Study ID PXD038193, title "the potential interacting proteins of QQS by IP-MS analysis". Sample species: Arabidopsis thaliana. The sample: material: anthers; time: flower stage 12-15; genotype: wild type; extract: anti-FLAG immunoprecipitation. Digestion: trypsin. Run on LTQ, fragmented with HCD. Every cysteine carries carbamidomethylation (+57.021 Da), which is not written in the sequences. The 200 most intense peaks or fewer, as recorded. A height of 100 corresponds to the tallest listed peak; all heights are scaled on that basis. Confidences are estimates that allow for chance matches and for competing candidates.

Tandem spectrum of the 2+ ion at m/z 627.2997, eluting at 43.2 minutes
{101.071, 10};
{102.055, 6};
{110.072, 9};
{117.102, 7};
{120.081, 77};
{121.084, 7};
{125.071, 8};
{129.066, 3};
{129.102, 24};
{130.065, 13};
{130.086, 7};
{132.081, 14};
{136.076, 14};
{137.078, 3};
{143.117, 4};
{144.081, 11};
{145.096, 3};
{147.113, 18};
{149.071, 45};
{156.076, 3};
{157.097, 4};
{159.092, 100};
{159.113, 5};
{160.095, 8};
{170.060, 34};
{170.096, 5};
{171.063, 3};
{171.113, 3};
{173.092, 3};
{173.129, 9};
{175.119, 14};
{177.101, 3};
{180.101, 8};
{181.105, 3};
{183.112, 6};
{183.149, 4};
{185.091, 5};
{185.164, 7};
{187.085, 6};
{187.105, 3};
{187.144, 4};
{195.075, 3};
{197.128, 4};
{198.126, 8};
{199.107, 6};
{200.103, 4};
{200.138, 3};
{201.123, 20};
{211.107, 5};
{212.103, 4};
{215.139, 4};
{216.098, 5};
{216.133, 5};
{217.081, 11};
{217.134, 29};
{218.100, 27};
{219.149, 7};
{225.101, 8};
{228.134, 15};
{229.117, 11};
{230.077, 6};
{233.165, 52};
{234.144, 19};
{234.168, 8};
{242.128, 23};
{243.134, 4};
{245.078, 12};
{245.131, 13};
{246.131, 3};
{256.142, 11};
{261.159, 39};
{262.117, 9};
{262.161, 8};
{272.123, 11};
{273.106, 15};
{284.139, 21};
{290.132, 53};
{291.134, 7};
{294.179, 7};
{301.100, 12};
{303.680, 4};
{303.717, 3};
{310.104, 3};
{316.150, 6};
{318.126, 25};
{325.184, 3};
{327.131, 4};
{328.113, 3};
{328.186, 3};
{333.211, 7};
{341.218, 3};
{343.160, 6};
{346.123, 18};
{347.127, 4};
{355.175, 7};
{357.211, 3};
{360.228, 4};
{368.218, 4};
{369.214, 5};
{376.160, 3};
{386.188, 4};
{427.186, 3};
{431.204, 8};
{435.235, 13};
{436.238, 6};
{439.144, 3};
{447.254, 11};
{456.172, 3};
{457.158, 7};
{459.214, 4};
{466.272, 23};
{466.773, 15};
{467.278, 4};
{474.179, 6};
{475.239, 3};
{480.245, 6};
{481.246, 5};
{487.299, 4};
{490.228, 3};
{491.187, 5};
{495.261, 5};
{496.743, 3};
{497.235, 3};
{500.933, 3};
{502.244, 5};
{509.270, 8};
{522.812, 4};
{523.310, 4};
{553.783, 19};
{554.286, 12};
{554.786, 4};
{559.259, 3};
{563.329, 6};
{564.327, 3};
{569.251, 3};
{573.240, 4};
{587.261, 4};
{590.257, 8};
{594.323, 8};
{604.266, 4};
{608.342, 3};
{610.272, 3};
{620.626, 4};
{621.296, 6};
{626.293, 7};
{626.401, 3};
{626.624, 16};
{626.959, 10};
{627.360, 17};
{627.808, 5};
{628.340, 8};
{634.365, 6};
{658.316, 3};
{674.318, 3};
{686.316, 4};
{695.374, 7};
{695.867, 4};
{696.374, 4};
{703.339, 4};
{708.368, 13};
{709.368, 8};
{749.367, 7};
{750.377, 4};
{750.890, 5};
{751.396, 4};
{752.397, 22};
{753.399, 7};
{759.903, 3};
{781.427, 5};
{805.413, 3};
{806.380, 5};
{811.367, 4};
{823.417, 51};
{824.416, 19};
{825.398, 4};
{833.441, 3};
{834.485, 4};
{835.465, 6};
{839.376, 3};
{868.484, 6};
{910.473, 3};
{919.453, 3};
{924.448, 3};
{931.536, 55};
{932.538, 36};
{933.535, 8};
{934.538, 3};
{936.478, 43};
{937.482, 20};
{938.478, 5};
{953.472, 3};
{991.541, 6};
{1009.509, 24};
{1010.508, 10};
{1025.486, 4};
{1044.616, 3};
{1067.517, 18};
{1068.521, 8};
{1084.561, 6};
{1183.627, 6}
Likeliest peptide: WMIDNFNVSK
Estimated confidence: very strong, 99%
Also possible: none found
Intensity explained: 26%
Bonds covered: 8 of 9
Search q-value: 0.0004
Order taken from the database: I3-D4
Interpreted peaks: 159.092 -> immonium W | 120.081 -> immonium F | 290.132 -> a2 | 936.478 -> y8 | 318.126 -> b2 | 129.102 -> y1-H2O | 937.482 -> y8 13C | 234.144 -> y2 | 147.113 -> y1 | 1067.517 -> y9 | 708.368 -> y6 | 447.254 -> y4 | 160.095 -> immonium W 13C | 594.323 -> y5 | 1068.521 -> y9 13C | 709.368 -> y6 13C | 130.086 -> y1-NH3 | 121.084 -> immonium F 13C | 333.211 -> y3 | 291.134 -> a2 13C | 343.160 -> int. IDN | 491.187 -> int. DNFN | 938.478 -> y8 13C2 | 216.133 -> y2-H2O | 490.228 -> int. IDNF | 919.453 -> y8-NH3 | 376.160 -> int. NFN